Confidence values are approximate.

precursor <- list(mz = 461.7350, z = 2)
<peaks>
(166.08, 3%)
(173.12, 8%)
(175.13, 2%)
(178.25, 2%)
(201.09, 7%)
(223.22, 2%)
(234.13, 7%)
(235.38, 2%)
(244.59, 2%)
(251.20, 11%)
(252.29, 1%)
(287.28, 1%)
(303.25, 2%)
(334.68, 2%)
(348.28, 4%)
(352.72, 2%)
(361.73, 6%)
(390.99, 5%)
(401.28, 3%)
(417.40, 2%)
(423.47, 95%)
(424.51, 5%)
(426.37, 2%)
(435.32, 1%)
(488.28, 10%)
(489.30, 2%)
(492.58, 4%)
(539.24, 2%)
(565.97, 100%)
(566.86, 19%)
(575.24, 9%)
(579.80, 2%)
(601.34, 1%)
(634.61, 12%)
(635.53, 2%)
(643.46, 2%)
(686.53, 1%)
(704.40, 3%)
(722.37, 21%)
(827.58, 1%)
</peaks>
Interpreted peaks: 175.13 [y1 +R] | 401.28 [y3 +PE] | 488.28 [y4 +S] | 244.59 [y4²⁺] | 575.24 [y5 +S] | 722.37 [y6 +F] | 361.73 [y6²⁺] | 201.09 [b2 +SL] | 348.28 [b3 +F] | 435.32 [b4 +S] | 704.40 [y6-H2O] | 173.12 [a2] | 489.30 [y4 13C]
Likeliest peptide: SLFSSPER
Reliability: very high, 99%
Modified residues: none
Elemental formula: C40H63N11O14
Precursor error: -0.2 ppm
Bond coverage: 5 of 7
Precursor neutral mass: 921.455 Da

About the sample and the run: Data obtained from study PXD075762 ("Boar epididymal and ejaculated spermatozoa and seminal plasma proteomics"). The sample was prepared from Sus scrofa domesticus. Sample conditions: strain: Pietrain; material: ejaculated spermatozoa; health: mature fertile; fraction: gel band 3; extract: SDS extraction, SDS-PAGE in-gel tryptic digest. Enzyme: trypsin. Acquired on LTQ Orbitrap Velos with CID. The fragment scans are low resolution (about ±0.5 m/z).